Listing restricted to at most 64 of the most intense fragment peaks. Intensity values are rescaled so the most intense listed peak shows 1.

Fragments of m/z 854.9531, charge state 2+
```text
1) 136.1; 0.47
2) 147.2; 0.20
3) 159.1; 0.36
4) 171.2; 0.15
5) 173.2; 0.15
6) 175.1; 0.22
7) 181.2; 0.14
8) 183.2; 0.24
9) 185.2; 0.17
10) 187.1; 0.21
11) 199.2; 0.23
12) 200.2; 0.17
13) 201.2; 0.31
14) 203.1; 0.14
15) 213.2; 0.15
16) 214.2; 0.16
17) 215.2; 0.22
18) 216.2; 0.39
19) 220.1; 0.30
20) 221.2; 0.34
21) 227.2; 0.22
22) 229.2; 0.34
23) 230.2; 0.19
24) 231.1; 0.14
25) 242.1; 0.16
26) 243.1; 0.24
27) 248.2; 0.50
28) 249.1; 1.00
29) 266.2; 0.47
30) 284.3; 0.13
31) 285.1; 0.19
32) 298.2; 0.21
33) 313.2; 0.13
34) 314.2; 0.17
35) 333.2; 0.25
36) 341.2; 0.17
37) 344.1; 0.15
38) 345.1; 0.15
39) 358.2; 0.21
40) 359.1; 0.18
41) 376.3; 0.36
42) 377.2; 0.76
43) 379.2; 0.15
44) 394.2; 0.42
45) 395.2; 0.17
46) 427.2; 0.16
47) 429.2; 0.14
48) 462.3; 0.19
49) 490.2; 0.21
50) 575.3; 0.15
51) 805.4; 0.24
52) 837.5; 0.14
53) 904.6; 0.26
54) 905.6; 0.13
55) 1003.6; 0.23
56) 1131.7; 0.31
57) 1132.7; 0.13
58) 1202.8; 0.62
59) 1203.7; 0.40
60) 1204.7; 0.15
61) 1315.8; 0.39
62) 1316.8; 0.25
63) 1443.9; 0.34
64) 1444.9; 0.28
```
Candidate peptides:
* QHQIAQVVTELESAR	very high
Formula: C72H121N23O25; Precursor error: +0.7 ppm; Intensity explained: 50%; Bonds covered: 9 of 14; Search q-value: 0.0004; Protein: Short/branched chain specific acyl-CoA dehydrogenase, mitochondrial (409712, A0A7M7R3X8); Position in protein: 314-328; Organism: Apis mellifera; Termini: one end was not made by the enzyme
Interpreted peaks:
```text
1) 136.1; 0.47 (n/a)
2) 147.2; 0.20 (n/a)
3) 159.1; 0.36 (n/a)
4) 171.2; 0.15 (n/a)
5) 173.2; 0.15 (n/a)
6) 175.1; 0.22 (y1)
7) 181.2; 0.14 (n/a)
8) 183.2; 0.24 (n/a)
9) 185.2; 0.17 (n/a)
10) 187.1; 0.21 (n/a)
11) 199.2; 0.23 (n/a)
12) 200.2; 0.17 (n/a)
13) 201.2; 0.31 (n/a)
14) 203.1; 0.14 (n/a)
15) 213.2; 0.15 (n/a)
16) 214.2; 0.16 (n/a)
17) 215.2; 0.22 (n/a)
18) 216.2; 0.39 (n/a)
19) 220.1; 0.30 (n/a)
20) 221.2; 0.34 (n/a)
21) 227.2; 0.22 (n/a)
22) 229.2; 0.34 (y2-NH3)
23) 230.2; 0.19 (n/a)
24) 231.1; 0.14 (n/a)
25) 242.1; 0.16 (n/a)
26) 243.1; 0.24 (n/a)
27) 248.2; 0.50 (b2-H2O)
28) 249.1; 1.00 (b2-NH3)
29) 266.2; 0.47 (b2)
30) 284.3; 0.13 (n/a)
31) 285.1; 0.19 (n/a)
32) 298.2; 0.21 (n/a)
33) 313.2; 0.13 (n/a)
34) 314.2; 0.17 (n/a)
35) 333.2; 0.25 (y3)
36) 341.2; 0.17 (n/a)
37) 344.1; 0.15 (n/a)
38) 345.1; 0.15 (n/a)
39) 358.2; 0.21 (n/a)
40) 359.1; 0.18 (n/a)
41) 376.3; 0.36 (b3-H2O)
42) 377.2; 0.76 (b3-NH3)
43) 379.2; 0.15 (n/a)
44) 394.2; 0.42 (b3)
45) 395.2; 0.17 (n/a)
46) 427.2; 0.16 (n/a)
47) 429.2; 0.14 (n/a)
48) 462.3; 0.19 (y4)
49) 490.2; 0.21 (b4-NH3)
50) 575.3; 0.15 (y5)
51) 805.4; 0.24 (y7 or b7)
52) 837.5; 0.14 (n/a)
53) 904.6; 0.26 (y8 or b8)
54) 905.6; 0.13 (n/a)
55) 1003.6; 0.23 (y9)
56) 1131.7; 0.31 (y10)
57) 1132.7; 0.13 (y10 iso1)
58) 1202.8; 0.62 (y11)
59) 1203.7; 0.40 (y11 iso1)
60) 1204.7; 0.15 (n/a)
61) 1315.8; 0.39 (y12)
62) 1316.8; 0.25 (y12 iso1)
63) 1443.9; 0.34 (y13)
64) 1444.9; 0.28 (y13 iso1)
```

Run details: Sample: Apis mellifera. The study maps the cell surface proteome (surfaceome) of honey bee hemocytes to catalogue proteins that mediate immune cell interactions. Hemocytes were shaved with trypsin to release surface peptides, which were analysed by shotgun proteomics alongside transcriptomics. Sample conditions: material: hemocytes; extract: cell-surface tryptic shaving peptides. Proteins were cut into peptides with trypsin. Acquisition details: instrument Orbitrap Exploris 240, fragmentation HCD. Low-resolution MS/MS; allow 0.5 m/z on fragment masses.